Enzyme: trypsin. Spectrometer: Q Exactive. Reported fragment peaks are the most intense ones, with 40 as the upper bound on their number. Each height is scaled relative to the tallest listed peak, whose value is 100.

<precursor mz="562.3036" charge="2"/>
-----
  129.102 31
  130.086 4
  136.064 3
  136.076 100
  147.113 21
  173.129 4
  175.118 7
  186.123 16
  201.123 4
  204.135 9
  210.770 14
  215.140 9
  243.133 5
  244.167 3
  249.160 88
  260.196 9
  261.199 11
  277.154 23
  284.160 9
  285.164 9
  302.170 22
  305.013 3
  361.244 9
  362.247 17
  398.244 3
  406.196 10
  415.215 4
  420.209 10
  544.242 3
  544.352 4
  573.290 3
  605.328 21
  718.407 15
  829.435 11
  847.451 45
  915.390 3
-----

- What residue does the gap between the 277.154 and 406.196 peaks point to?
  Spacing 129.042 -> glutamate (E), residue mass 129.043.

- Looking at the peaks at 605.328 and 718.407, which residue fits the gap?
  It works out to 113.079, which fits leucine or isoleucine (L/I) (residue mass 113.084).

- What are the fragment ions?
  147.113	y1 +K
204.135	y2 +G
420.209	y4 +SE
605.328	y6 +GK
718.407	y7 +I
847.451	y8 +E
277.154	b2 +YI
406.196	b3 +E
129.102	y1-H2O
130.086	y1-NH3
186.123	y2-H2O
829.435	y8-H2O
249.160	a2
215.140	internal IE-CO
243.133	internal IE
136.076	Imm-Y

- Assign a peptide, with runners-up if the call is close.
  - YIEIGKSEGK, very high, 99%

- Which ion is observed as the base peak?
  m/z 136.076 represents Imm-Y, namely the immonium ion of tyrosine.

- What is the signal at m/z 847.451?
  That peak, m/z 847.451, is y8: the last 8 residues (EIGKSEGK), charge 1+.

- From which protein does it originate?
  1-pyrroline-5-carboxylate dehydrogenase (rocA, P39634), residues 374 to 383.